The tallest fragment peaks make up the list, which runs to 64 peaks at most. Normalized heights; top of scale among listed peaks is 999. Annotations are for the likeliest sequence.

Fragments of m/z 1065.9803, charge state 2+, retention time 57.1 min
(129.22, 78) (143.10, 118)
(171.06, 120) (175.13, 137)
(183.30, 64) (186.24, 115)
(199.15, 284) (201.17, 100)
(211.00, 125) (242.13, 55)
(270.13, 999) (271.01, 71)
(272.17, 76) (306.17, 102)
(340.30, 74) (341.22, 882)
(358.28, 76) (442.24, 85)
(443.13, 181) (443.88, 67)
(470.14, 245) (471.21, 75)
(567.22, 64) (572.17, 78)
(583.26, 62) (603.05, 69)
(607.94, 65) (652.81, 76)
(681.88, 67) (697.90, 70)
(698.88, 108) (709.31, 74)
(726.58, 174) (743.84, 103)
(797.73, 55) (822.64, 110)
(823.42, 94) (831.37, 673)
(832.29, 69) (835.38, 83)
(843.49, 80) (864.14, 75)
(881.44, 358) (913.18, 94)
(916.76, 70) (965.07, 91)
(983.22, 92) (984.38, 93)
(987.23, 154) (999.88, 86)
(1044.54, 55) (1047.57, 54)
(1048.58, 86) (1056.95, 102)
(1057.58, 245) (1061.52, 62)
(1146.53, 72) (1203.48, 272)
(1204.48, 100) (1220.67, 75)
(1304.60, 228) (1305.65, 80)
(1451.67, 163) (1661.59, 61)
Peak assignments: 306.17 [y2], 443.13 [y3], 572.17 [y4], 709.31 [y5], 1146.53 [y8], 1203.48 [y9], 1304.60 [y10], 652.81 [y10++], 1451.67 [y11], 726.58 [y11++], 1661.59 [y13], 831.37 [y13++], 199.15 [b2], 270.13 [b3], 341.22 [b4], 470.14 [b5], 567.22 [b6], 171.06 [a2], 242.13 [a3], 442.24 [a5], 1056.95 [precursor-H2O++], 471.21 [b5 M+1], 1204.48 [y9 M+1], 1305.65 [y10 M+1]
Suggested sequence: [+27.9949]-GIAAEPLFTGYC[+57.0215]NHEHRM (prob. 0.90)
Theoretical neutral mass: 2129.9411 Da
Explained intensity: 58%
Cleavages seen: 13 of 17
Protein match: Beta-hexosaminidase subunit beta (HEXB, Q29548)
Residues: 514-531
Observed mass: 2129.946 Da
Residues whose order the peaks leave open: G1-I2, Y11-N13, R17-M18

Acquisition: Biological source: Sus scrofa domesticus. Sample details: strain: Duroc; material: seminal plasma extracellular vesicles; method: nano-LC C18, Orbitrap Fusion Lumos, positive mode, data-dependent acquisition. Cleavage enzyme: trypsin. Ion dissociation was performed by HCD. Fragment tolerance: 0.5 m/z.